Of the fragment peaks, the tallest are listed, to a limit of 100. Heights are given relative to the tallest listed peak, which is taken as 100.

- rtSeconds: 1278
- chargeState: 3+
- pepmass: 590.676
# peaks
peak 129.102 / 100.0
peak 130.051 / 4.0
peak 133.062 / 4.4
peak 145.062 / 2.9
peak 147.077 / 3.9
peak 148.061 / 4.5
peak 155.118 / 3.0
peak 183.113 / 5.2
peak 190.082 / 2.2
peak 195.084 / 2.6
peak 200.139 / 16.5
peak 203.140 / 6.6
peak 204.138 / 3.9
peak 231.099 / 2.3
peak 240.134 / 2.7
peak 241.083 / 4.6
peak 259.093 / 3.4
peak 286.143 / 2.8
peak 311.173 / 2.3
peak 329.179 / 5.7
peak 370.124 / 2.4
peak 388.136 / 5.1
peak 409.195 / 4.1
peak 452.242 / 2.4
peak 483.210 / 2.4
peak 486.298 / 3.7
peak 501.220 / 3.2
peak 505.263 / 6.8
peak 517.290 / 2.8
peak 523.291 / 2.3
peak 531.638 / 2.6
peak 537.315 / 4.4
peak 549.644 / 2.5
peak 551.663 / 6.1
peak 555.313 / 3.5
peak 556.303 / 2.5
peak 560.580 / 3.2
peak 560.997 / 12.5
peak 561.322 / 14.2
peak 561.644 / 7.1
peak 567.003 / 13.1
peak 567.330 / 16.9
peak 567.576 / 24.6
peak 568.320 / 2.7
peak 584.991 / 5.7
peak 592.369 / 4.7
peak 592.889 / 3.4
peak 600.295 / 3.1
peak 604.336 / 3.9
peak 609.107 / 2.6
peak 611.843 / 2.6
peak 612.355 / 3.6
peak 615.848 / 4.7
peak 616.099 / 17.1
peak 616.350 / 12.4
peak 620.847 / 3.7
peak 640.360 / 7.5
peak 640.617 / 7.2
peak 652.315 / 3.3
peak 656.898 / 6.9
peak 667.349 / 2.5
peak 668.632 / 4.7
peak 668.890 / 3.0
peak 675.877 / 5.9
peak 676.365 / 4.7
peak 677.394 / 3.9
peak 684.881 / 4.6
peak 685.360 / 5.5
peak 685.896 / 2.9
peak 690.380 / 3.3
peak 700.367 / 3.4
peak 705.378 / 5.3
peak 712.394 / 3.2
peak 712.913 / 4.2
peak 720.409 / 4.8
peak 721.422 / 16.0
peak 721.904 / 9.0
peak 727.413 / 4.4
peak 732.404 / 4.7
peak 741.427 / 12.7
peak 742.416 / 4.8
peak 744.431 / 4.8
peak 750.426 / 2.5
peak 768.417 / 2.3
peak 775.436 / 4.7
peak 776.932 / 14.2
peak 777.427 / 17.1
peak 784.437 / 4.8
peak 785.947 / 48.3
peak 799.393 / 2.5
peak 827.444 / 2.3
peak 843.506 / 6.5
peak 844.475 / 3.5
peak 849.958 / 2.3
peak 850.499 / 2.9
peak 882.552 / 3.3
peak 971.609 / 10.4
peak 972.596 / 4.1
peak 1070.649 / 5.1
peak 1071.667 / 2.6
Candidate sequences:
  AKEEELVKVREKQLA, 99%
Calculated monoisotopic mass: 1769.0047 Da
Intensity explained: 34%
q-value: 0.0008
Fragment matches:
b2-NH3 183.113
b2 200.139
y2 203.140
b3-H2O 311.173
b3 329.179
int EEE-H2O 370.124
int EEE 388.136
y8(2+) 486.298
int EEEL 501.220
b9-NH3(2+) 505.263
precursor-NH3(3+) 584.991
y10(2+) 592.369
y11(2+) 656.898
b6 700.367
y12-H2O(2+) 712.394
y12-NH3(2+) 712.913
b12(2+) 720.409
y12(2+) 721.422
y6-NH3 727.413
y6 744.431
b13-H2O(2+) 775.436
y13-H2O(2+) 776.932
y13-NH3(2+) 777.427
b13(2+) 784.437
y13(2+) 785.947
b7 799.393
y7 843.506
y14(2+) 849.958
y8 971.609
y9 1070.649
y9 13C 1071.667

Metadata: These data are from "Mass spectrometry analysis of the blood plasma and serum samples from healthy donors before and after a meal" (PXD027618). Origin (species): Homo sapiens. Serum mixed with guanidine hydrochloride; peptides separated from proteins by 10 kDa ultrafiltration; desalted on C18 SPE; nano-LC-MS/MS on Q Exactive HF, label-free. Conditions of this sample: material: blood serum; clinical group: healthy; extract: endogenous peptides (below 10 kDa ultrafiltrate, C18 desalted). No protease digestion was performed before the peptides were measured. These spectra were measured on Q Exactive HF.